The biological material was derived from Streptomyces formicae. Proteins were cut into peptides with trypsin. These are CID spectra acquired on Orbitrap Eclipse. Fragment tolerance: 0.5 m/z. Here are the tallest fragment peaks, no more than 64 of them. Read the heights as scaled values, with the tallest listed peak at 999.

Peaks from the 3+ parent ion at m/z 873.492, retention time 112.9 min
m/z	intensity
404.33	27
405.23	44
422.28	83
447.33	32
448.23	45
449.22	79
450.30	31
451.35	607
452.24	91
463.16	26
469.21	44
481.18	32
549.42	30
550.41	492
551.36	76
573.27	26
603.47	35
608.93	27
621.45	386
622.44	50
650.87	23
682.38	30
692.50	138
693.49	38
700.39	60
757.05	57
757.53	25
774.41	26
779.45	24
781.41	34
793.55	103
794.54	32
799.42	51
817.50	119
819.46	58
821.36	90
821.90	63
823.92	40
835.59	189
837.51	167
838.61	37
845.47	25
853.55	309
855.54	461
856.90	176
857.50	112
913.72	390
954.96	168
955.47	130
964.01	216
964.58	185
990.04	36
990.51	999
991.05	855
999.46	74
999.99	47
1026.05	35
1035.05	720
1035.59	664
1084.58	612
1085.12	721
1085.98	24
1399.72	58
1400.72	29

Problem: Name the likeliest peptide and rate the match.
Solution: (tmtpro)-VFLDYQDDVLEALTAAVK(tmtpro)
Assignment confidence: almost certain, 99%

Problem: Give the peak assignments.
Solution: 404.33: b1, 451.35: y1, 452.24: y1 isotope, 550.41: y2, 603.47: y3-18, 621.45: y3, 622.44: y3 isotope, 692.50: y4, 693.49: y4 isotope, 700.39: b9^2+, 757.05: b10^2+, 779.45: b4, 793.55: y5, 794.54: y5 isotope, 821.36: b11^2+, 856.90: b12^2+, 913.72: b13^2+, 954.96: b14-18^2+, 964.01: b14^2+, 990.51: b15-18^2+, 999.46: b15^2+, 1035.05: b16^2+ or y16^2+, 1084.58: b17^2+, 1399.72: b9, 1400.72: b9 isotope

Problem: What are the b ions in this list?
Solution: b1, b4, b9, b10, b11, b12, b13, b14, b15 and b17.

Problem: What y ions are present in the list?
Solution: y1, y2, y3, y4 and y5.

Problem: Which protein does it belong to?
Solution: Polyribonucleotide nucleotidyltransferase (pnp, A0A291QHG1), residues 259 to 276.